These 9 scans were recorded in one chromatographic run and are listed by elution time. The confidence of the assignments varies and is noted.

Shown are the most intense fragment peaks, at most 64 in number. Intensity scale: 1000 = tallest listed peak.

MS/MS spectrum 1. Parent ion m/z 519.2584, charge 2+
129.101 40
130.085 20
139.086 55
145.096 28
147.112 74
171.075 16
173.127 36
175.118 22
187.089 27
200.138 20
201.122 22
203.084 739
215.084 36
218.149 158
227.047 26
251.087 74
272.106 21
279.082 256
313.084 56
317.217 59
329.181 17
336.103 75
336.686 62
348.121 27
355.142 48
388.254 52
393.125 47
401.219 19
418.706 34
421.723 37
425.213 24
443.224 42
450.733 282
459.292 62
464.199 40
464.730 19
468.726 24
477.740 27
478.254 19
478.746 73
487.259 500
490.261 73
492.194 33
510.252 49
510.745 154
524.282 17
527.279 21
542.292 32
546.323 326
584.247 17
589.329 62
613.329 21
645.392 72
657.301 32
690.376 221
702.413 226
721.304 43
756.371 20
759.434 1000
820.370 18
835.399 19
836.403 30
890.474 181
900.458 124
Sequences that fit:
#1 M(ox)MGGVSAAVAK, probability 98%
Peak identities: y9 (759.43); p-64(2+) (487.26); y6 (546.32); b2 (279.08); y8 (702.41); y10 (890.47); y2 (218.15); p-17(2+) (510.75); b3 (336.10); a2 (251.09); y1 (147.11); y7 (645.39); y5 (459.29); y3 (317.22); y4 (388.25); p-18(2+) (510.25); b4 (393.13); b8 (721.30); y1-18 (129.10); a5 (464.20); b2-64 (215.08); b5 (492.19); b8-64 (657.30); y2-17 (201.12); b3-64 (272.11); b9-64 (756.37); y2-18 (200.14); y1-17 (130.09); b9 (820.37); int. VSAA (329.18)

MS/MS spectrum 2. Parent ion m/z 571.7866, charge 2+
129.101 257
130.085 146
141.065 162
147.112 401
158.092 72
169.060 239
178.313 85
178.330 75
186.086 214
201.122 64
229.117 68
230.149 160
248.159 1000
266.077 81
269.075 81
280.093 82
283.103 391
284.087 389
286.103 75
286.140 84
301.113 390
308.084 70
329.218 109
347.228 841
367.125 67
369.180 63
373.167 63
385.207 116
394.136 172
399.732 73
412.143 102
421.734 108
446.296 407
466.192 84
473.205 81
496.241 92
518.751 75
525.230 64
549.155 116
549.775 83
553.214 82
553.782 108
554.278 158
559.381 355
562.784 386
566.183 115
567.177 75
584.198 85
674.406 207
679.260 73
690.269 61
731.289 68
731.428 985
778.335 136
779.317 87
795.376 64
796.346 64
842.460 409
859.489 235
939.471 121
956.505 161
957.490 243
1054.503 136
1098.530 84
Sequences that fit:
#1 ANDQ(-nh3)GDLVVTK, probability 65%
Peak identities: y2 (248.16); y7 (731.43); y3 (347.23); y8 (842.46); y4 (446.30); y1 (147.11); b3-18 (283.10); b3 (301.11); b3-17 (284.09); p-18(2+) (562.78); y5 (559.38); y1-18 (129.10); y9 (957.49); b2-17 (169.06); b2 (186.09); y6 (674.41); b4-18 (394.14); y2-18 (230.15); y1-17 (130.09); b8-18 (778.34); y10-17 (1054.50); y9-18 (939.47); int. GDLV (385.21); b6-18 (566.18); y3-18 (329.22); y8(2+) (421.73); b4 (412.14); b8-17 (779.32); b6 (584.20); int. GDL (286.14); b7-18 (679.26); a2 (158.09); int. DL (229.12); b8 (796.35); int. VT (201.12)

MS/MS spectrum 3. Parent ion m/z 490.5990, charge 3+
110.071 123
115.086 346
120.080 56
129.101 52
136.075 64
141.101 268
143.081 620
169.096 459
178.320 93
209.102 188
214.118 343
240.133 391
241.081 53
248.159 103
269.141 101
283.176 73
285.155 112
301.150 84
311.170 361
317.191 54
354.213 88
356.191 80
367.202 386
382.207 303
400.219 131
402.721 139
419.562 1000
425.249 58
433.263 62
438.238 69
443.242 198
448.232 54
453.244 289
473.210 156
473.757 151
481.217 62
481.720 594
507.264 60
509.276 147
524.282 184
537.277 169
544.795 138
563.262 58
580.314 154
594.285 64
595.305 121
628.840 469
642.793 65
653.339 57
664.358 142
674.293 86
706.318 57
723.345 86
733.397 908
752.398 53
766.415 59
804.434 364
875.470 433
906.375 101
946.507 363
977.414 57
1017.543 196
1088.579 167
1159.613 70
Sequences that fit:
#1 AAAPAAAAAAPVHVGD(-h2o)K, probability 85%
Peak identities: y14(3+) (419.56); y7 (733.40); b2 (143.08); y14(2+) (628.84); int. AP (169.10); y9 (875.47); int. AAP (240.13); y7(2+) (367.20); y8 (804.43); y10 (946.51); b4 (311.17); a2 (115.09); b3 (214.12); b5 (382.21); b6 (453.24); int. AP-28 (141.10); y15(3+) (443.24); y11 (1017.54); b7 (524.28); y5 (537.28); y12 (1088.58); y13(2+) (580.31); y10(2+) (473.76); y11(2+) (509.28); y15(2+) (664.36); y8(2+) (402.72); y12(2+) (544.80); y4 (400.22); immonium H (110.07); int. AAAA (285.16); y5(2+) (269.14); a5 (354.21); y3 (301.15); a4 (283.18); y13 (1159.61); y9(2+) (438.24); a6 (425.25); b16-18(2+) (653.34); y1-18 (129.10)

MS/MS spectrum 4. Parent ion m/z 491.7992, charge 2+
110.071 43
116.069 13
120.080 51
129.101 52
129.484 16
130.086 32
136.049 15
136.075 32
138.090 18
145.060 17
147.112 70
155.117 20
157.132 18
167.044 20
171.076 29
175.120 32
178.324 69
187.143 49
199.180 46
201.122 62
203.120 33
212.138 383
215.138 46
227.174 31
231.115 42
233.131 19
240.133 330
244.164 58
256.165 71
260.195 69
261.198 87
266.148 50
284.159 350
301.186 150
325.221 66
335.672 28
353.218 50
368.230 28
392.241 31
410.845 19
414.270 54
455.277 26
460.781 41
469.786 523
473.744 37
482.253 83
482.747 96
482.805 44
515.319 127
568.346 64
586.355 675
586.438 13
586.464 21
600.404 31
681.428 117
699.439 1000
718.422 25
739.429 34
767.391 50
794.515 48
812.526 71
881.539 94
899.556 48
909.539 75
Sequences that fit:
#1 T(-h2o)SIIATIGPK, probability 70%
#2 TS(-h2o)IIATIGPK, probability 15%
These differ only in where the modification sits.
Peak identities (best match): y7 (699.44); y6 (586.36); b3 (284.16); y3 (301.19); y5 (515.32); y7-18 (681.43); y9-18 (881.54); y8 (812.53); a3 (256.17); y1 (147.11); y6-18 (568.35); int. SI (201.12); y2 (244.16); y4 (414.27); y1-18 (129.10); b3-18 (266.15); int. TI-28 (187.14); y9 (899.56); y8-18 (794.52); int. TI (215.14); int. II-28 (199.18); b8 (739.43); y1-17 (130.09); int. II (227.17); b2 (171.08)

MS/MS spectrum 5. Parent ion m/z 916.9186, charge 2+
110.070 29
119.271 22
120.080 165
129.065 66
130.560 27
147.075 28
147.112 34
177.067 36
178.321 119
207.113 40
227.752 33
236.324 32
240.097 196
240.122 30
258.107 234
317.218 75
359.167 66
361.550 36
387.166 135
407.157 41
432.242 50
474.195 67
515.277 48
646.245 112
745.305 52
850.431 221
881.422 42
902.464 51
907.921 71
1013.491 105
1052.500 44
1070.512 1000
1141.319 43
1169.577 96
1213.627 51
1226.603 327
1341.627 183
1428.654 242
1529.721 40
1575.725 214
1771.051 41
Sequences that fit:
#1 EQFSDGVGYSW(diox)IDGLK, probability 85%
Peak identities: y9 (1070.51); y11 (1226.60); y13 (1428.65); b2 (258.11); y7 (850.43); y14 (1575.73); b2-18 (240.10); y12 (1341.63); immonium F (120.08); b3-18 (387.17); b6-18 (646.25); y8 (1013.49); y10 (1169.58); y3 (317.22); p-18(2+) (907.92); b4-18 (474.20); b7-18 (745.31); y4 (432.24); y9-18 (1052.50); int. FSDG (407.16); y1 (147.11)

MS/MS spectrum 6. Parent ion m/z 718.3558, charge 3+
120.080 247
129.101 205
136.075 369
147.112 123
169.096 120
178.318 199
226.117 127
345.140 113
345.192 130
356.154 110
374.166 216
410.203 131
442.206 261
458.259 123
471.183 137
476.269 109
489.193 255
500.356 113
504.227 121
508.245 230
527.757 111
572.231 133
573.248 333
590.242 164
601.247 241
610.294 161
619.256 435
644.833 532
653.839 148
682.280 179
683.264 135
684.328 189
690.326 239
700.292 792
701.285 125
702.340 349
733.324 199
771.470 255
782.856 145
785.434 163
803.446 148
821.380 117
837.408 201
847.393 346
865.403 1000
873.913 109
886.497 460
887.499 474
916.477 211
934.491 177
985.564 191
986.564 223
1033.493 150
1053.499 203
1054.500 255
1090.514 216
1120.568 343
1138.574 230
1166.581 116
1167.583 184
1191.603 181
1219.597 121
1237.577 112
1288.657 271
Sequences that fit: no confident match

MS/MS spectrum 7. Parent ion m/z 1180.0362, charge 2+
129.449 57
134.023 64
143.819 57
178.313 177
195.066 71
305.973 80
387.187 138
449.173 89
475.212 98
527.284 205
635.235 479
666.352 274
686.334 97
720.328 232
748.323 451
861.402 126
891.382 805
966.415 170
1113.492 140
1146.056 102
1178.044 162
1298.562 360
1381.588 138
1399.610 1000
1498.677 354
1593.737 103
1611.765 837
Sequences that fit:
#1 IADSPC(triox)ILVTGQFGWSANM(ox)ER, probability 30%
#2 IADSPC(triox)ILVTGQFGW(ox)SANMER, probability 5%
These differ only in where the modification sits.
Peak identities (best match): y12 (1399.61); y14 (1611.77); y7-18 (891.38); b6 (635.24); b7 (748.32); y11 (1298.56); y13 (1498.68); a7 (720.33); y8 (966.42); y9 (1113.49); y12-18 (1381.59); b4 (387.19); b8 (861.40); y14-18 (1593.74); int. SPC(triox)I (449.17)

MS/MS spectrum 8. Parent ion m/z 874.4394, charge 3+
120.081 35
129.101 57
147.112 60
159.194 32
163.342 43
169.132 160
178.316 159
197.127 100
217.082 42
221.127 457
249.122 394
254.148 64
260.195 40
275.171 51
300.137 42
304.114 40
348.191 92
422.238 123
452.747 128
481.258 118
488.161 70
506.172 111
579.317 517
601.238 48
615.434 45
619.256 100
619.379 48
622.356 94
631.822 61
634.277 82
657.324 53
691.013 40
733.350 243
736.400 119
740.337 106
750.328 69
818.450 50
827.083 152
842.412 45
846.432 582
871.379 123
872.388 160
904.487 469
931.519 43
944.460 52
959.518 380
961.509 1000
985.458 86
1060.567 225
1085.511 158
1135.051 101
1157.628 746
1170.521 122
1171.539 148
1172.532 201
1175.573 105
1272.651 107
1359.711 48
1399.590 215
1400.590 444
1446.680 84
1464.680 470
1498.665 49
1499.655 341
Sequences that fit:
#1 KNEFDVIITDSSDPVGPANSLFQK, probability 99%
Peak identities: y9 (961.51); y11 (1157.63); b7 (846.43); y11(2+) (579.32); b13 (1464.68); y8 (904.49); b8 (959.52); b6 (733.35); b9 (1060.57); int. PV-28 (169.13); y8(2+) (452.75); y3 (422.24); y6 (736.40); y9(2+) (481.26); y12 (1272.65); int. PV (197.13); y5 (622.36); int. SLF (348.19); b13-18 (1446.68); b5 (634.28); int. PVG (254.15); b11(2+) (631.82); y1 (147.11); y1-18 (129.10); y2 (275.17); a8 (931.52); int. TD (217.08); int. TDS (304.11); immonium F (120.08)

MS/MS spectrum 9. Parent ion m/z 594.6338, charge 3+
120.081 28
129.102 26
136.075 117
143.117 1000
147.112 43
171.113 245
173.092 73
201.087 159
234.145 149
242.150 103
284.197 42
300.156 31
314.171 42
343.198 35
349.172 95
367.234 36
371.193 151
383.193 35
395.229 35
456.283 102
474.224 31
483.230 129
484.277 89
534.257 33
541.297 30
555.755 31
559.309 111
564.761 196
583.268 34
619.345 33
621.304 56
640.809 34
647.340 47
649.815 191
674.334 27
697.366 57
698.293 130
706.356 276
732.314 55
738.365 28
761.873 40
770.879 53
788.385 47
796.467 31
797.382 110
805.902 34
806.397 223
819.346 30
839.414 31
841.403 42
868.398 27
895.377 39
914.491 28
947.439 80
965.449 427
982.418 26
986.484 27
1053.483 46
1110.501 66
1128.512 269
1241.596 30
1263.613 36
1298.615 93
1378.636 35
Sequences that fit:
#1 GIAELGIYPAVDPLDSK and an aluminium ion in place of three protons (+23.958 Da), position not fixed by the fragments, probability 90%
Peak identities: a2 (143.12); y9 (965.45); y13(2+) (706.36); y10 (1128.51); b2 (171.11); y15(2+) (806.40); y10(2+) (564.76); y12(2+) (649.82); int. AE (201.09); b4 (371.19); y2 (234.15); y6 (698.29); y9(2+) (483.23); immonium Y (136.08); y5 (559.31); b3 (242.15); a5 (456.28); y3 (349.17); y12 (1298.62); b5 (484.28); y9-18 (947.44); int. AE-28 (173.09); y10-18 (1110.50); y11(2+) (621.30); y14(2+) (770.88); y1 (147.11); int. IAE (314.17); int. LGI (284.20); y14-18(2+) (761.87); a4 (343.20); y12-18(2+) (640.81); int. ELG (300.16); y10-18(2+) (555.76); y9-18(2+) (474.22); y11 (1241.60); b6 (541.30); b9 (914.49); y8 (868.40); y1-18 (129.10)

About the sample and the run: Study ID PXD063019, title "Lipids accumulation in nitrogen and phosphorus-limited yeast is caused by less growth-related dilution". Species in the dataset: Yarrowia lipolytica and Rhodotorula toruloides. The study tests whether lipid accumulation in nitrogen- or phosphorus-limited oleaginous yeasts comes from higher lipid biosynthetic flux or from less dilution by growth, using 13C-glucose tracing and quantitative proteomics in Rhodotorula toruloides and Yarrowia lipolytica. These runs are label-free, absolute-quantification proteomics of R. toruloides lysate spiked with the UPS2 standard and fractionated by reverse-phase HPLC. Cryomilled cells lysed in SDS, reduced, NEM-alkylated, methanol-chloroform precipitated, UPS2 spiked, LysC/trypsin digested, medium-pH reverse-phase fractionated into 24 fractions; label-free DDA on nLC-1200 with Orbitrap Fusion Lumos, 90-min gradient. Experimental condition: strain: IFO0880; material: cells; method: label-free data-dependent acquisition, Orbitrap Fusion Lumos. Proteolysis was carried out with trypsin. Tandem mass spectra were obtained by HCD.